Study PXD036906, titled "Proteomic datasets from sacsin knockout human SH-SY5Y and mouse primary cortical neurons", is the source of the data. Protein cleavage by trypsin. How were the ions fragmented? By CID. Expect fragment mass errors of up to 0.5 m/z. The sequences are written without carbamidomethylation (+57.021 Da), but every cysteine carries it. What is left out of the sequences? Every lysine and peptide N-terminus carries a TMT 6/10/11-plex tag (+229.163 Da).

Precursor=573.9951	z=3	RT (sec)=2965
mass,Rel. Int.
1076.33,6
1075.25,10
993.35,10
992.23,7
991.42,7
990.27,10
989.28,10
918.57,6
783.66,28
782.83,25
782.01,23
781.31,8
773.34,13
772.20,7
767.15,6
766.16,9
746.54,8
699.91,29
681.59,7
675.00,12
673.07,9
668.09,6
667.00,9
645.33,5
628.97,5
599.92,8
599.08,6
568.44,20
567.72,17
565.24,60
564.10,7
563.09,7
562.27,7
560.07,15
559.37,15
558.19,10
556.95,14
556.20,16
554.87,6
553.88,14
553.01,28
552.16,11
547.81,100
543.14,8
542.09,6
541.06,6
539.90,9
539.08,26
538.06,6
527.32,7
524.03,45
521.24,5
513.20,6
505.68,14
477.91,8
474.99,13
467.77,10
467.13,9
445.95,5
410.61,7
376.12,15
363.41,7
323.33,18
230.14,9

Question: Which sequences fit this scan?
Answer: TASRPVIVGSSNFR [good]

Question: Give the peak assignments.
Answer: b12++ (699.91), b4++ (323.33), b9++ (556.20), b13++ (773.34), b7++ (477.91), b8++ (527.32), b4 (645.33)

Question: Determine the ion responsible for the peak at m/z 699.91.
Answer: Peak m/z 699.91 -> b12++: the first 12 residues (TASRPVIVGSSN), charge 2+.